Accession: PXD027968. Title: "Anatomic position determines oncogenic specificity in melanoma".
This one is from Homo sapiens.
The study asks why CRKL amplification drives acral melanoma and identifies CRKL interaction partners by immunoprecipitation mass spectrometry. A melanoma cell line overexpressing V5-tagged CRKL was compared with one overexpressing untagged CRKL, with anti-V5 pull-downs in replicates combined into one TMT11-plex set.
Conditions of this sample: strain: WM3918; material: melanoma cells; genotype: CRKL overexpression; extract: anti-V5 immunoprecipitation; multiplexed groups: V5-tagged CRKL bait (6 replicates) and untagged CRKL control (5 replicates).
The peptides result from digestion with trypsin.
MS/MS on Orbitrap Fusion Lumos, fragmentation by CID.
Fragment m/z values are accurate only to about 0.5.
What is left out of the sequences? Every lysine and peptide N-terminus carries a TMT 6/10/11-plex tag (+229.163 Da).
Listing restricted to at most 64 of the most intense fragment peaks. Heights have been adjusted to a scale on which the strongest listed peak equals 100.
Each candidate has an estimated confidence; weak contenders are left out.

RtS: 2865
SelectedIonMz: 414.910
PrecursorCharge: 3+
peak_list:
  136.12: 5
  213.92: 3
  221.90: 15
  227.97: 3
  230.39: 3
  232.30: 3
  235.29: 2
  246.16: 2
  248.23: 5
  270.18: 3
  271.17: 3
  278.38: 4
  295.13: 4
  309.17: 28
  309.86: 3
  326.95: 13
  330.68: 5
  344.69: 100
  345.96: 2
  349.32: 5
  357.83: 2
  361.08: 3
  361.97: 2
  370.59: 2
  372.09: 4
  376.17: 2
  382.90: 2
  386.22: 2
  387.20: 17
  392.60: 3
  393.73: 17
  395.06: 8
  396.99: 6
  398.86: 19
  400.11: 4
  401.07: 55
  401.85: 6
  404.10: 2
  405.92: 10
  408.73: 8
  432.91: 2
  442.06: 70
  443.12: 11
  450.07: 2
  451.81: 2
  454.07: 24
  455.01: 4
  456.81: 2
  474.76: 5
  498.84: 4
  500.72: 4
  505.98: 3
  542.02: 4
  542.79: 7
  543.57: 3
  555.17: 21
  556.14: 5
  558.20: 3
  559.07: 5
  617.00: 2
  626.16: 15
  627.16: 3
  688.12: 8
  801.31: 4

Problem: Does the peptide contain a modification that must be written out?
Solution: No, none to report.

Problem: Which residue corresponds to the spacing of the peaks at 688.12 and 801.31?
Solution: gap=113.19; residue=leucine or isoleucine (L/I); residue mass=113.08

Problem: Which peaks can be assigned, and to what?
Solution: 442.06 (y4), 221.90 (y4^2), 555.17 (y5), 626.16 (y6), 395.06 (y7^2), 454.07 (b2), 309.17 (b3^2), 688.12 (b4), 344.69 (b4^2), 801.31 (b5), 401.07 (b5^2), 213.92 (y2-18), 326.95 (y3-18), 443.12 (y4 isotope), 455.01 (b2 isotope), 556.14 (y5 isotope), 627.16 (y6 isotope)

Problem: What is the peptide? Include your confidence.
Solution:
  SHYALPLGR - confident, 98%

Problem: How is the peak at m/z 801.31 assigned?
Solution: m/z 801.31 is assigned as b5, that is, the first 5 residues (SHYAL), charge 1+.

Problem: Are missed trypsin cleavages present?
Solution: Count: 0.

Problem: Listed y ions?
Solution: y4, y5, y6 and y7.

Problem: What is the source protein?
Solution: Small ribosomal subunit protein eS8 (RPS8, P62241), residues 115 to 123.